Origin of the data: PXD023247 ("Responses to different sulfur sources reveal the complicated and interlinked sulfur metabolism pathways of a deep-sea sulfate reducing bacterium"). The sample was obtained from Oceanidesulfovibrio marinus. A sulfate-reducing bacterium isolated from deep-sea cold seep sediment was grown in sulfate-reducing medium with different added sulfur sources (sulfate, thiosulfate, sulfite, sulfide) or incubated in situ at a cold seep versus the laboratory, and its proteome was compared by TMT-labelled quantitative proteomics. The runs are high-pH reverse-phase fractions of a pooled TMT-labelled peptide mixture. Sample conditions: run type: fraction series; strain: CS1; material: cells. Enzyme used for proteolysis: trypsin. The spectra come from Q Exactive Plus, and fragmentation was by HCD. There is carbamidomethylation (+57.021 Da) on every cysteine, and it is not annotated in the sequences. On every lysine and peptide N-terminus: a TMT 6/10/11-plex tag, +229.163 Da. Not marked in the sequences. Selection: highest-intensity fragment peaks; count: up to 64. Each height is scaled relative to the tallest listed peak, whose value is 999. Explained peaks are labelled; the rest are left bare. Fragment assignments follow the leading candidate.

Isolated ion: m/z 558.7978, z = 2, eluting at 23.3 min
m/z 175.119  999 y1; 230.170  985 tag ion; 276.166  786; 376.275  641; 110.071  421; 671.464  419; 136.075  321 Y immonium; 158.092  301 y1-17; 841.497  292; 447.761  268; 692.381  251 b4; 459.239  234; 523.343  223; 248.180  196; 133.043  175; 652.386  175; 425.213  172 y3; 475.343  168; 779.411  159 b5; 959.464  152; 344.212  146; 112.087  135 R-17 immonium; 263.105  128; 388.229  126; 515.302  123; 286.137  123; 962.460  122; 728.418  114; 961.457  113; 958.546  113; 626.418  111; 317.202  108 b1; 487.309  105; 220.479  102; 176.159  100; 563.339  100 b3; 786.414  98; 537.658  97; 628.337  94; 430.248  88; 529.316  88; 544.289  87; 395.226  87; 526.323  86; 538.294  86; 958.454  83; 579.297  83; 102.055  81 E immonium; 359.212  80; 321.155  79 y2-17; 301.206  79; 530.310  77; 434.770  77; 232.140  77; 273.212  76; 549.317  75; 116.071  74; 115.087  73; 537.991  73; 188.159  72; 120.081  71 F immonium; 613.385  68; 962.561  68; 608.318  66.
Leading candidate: SFVESYR - high
Error: -0.3 ppm | Intensity explained: 33% | Bond coverage: 5 of 6 | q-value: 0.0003